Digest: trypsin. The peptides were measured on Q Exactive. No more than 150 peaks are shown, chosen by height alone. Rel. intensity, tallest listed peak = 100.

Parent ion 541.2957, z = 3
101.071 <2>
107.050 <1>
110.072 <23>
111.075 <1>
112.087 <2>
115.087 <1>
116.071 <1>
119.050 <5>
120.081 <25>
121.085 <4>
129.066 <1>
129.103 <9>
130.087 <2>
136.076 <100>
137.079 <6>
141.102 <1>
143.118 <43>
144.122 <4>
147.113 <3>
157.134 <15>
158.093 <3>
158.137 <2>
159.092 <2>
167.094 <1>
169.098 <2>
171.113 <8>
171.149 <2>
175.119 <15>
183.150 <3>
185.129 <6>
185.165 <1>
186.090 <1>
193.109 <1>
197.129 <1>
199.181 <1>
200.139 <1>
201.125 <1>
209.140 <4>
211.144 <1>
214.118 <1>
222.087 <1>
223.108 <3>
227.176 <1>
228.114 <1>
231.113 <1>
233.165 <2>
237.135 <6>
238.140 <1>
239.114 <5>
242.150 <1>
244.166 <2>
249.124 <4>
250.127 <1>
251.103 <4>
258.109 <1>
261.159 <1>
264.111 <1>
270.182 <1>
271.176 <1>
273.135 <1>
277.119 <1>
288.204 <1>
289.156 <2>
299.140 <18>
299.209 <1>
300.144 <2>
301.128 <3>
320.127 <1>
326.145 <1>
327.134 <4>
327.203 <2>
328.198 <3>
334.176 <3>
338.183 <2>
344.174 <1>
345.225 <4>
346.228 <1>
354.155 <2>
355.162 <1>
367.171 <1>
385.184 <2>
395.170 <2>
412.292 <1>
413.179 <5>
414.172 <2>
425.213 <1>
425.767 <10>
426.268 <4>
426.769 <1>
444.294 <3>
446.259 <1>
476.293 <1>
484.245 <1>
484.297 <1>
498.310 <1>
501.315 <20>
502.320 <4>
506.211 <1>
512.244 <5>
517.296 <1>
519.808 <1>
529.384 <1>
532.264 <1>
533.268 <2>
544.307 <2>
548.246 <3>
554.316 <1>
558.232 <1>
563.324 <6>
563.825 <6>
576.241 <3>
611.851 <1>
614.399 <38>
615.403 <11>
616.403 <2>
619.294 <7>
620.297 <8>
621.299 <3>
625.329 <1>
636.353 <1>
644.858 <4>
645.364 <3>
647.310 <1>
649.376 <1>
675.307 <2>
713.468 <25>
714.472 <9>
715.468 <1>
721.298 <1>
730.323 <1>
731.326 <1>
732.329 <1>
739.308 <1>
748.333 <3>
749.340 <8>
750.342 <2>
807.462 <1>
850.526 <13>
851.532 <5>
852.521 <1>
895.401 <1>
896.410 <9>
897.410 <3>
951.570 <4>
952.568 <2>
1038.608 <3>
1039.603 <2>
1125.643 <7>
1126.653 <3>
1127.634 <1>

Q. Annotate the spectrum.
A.
175.119,y1
288.204,y2
345.225,y3
444.294,y4
501.315,y5
614.399,y6
713.468,y7
850.526,y8
425.767,y8++
951.570,y9
476.293,y9++
1038.608,y10
519.808,y10++
1125.643,y11
563.324,y11++
644.858,y12++
171.113,b2
334.176,b3
158.093,y1-NH3
271.176,y2-NH3
328.198,y3-NH3
554.316,y11-H2O++
143.118,a2
209.140,int. HV-CO
214.118,int. GVG
223.108,int. YS-CO
237.135,int. HV
239.114,int. TH
251.103,int. YS
270.182,int. VIG
299.140,int. YY-CO
326.145,int. STH
327.134,int. YY
327.203,int. IGVG
338.183,int. THV
413.179,int. SSTH
425.213,int. STHV
110.072,immonium H
112.087,immonium R-NH3
136.076,immonium Y
111.075,immonium H isotope
137.079,immonium Y isotope
144.122,a2 isotope
238.140,int. HV isotope
300.144,int. YY-CO isotope
346.228,y3 isotope
426.268,y8++ isotope
426.769,y8++ 2nd isotope
502.320,y5 isotope
563.825,y11++ isotope
615.403,y6 isotope
616.403,y6 2nd isotope
645.364,y12++ isotope
714.472,y7 isotope
851.532,y8 isotope
952.568,y9 isotope
1039.603,y10 isotope
1126.653,y11 isotope

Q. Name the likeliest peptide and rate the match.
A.
* GLYYSSTHVIGVGIR | 99%

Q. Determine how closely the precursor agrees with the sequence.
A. The computed m/z is 541.2947; the error is therefore +1.8 ppm.

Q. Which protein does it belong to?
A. UDP-galactopyranose mutase (NCU01824, Q1K582), residues 287 to 301.

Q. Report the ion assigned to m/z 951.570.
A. At m/z 951.570 the ion is y9, which denotes the last 9 residues (THVIGVGIR), charge 1+.